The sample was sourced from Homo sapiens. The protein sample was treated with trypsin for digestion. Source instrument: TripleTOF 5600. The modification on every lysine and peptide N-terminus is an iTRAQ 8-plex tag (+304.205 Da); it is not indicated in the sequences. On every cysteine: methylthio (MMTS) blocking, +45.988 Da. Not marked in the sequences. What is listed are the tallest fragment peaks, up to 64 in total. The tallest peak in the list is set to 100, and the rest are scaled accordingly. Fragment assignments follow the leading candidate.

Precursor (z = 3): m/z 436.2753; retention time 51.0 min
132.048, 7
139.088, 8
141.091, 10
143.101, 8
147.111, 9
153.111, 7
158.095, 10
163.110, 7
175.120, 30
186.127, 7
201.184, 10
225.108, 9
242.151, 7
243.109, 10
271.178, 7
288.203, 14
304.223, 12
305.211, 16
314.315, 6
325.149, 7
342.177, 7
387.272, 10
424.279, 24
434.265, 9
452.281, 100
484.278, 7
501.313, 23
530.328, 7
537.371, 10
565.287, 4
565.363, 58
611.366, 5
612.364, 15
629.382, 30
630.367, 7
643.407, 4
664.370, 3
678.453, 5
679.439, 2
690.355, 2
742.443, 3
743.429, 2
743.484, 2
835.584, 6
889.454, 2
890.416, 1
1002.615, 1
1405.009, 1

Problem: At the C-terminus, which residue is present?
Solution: Arginine, i.e. R.

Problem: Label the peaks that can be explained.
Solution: y1 +R at 175.120 | y2 +L at 288.203 | y3 +V at 387.272 | y4 +N at 501.313 | y5 +Q at 629.382 | y6 +I at 742.443 | b1 +F at 452.281 | b2 +L at 565.363 | b3 +I at 678.453 | y1-NH3 at 158.095 | y2-NH3 at 271.178 | a1 at 424.279 | a2 at 537.371 | internal IQ at 242.151 | internal QN at 243.109 | internal QNV at 342.177 | intact tag at 305.211

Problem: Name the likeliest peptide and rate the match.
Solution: FLIQNVLR (high, 99%)